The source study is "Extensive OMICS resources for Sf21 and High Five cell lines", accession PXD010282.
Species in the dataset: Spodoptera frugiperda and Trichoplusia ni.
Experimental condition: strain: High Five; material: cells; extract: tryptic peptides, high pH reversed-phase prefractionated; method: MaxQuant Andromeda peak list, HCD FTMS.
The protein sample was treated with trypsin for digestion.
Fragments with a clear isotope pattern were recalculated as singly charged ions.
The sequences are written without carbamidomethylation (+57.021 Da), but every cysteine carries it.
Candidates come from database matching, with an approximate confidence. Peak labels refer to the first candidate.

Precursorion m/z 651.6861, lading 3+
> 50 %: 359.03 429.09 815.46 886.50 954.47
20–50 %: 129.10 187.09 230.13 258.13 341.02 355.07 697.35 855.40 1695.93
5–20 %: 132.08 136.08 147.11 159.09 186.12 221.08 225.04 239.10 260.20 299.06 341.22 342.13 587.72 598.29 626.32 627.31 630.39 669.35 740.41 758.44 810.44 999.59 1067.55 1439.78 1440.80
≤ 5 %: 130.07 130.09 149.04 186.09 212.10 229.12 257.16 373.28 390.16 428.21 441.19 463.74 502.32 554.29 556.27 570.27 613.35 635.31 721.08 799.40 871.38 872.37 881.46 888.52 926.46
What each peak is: 147.11 [y1+] | 260.20 [y2+] | 373.28 [y3+] | 502.32 [y4+] | 630.39 [y5+] | 758.44 [y6+] | 815.46 [y7+] | 886.50 [y8+] | 999.59 [y9+] | 1439.78 [y13+] | 1695.93 [y16+] | 258.13 [b2+] | 855.40 [b8+] | 428.21 [b8++] | 954.47 [b9+] | 1067.55 [b10+] | 129.10 [y1-H2O+] | 130.09 [y1-NH3+] | 613.35 [y5-NH3+] | 230.13 [a2+] | 186.09 [int. GQ] | 186.12 [int. GK] | 257.16 [int. AGK] | 341.22 [int. VLAG] | 342.13 [int. PEN[Deamidated]] | 554.29 [int. PEN[Deamidated]VL] | 159.09 [W immonium] | 1440.80 [y13+ iso1]
Sequences that fit: {"AWAGKPEN[Deamidated]VLAGQQELIK": 0.95}
Modified residues: deamidation on N8
Monoisotopic mass: 1952.0367 Da
Precursor error: -0.1 ppm
Intensity explained: 57%
Cleavages seen: 12 of 17
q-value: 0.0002
Measured neutral mass: 1952.036 Da